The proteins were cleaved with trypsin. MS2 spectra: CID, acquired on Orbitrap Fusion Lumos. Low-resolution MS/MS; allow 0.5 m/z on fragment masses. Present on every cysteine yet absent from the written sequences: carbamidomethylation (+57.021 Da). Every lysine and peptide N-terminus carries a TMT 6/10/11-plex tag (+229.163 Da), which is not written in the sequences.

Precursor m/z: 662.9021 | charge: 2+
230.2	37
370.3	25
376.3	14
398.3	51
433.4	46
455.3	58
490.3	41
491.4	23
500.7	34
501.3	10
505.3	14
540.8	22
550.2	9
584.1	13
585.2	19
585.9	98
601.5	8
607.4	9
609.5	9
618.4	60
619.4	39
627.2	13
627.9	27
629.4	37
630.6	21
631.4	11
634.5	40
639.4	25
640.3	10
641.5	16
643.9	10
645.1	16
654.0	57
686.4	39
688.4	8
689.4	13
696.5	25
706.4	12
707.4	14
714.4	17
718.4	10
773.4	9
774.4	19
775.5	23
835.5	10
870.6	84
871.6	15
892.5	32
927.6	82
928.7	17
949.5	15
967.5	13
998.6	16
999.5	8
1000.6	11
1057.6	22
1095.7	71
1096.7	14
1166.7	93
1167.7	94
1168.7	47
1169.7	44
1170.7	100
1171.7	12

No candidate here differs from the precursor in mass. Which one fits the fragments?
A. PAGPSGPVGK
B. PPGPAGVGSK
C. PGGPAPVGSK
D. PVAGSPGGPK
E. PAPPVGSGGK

PAGPSGPVGK, choice A. Matched b and y ions stand at 14 for A, 5 for B, 6 for C, 4 for D and 10 for E.

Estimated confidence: 0.99
Marked peaks: 370.3 -> a2, 376.3 -> y1, 398.3 -> b2, 433.4 -> y2, 455.3 -> b3, 629.4 -> y4, 639.4 -> b5, 640.3 -> b5+i, 654.0 -> prec-H2O(2+), 686.4 -> y5, 696.5 -> b6, 773.4 -> y6, 775.5 -> b7-H2O, 870.6 -> y7, 871.6 -> y7+i, 892.5 -> b8, 927.6 -> y8, 928.7 -> y8+i, 949.5 -> b9, 998.6 -> y9, 999.5 -> y9+i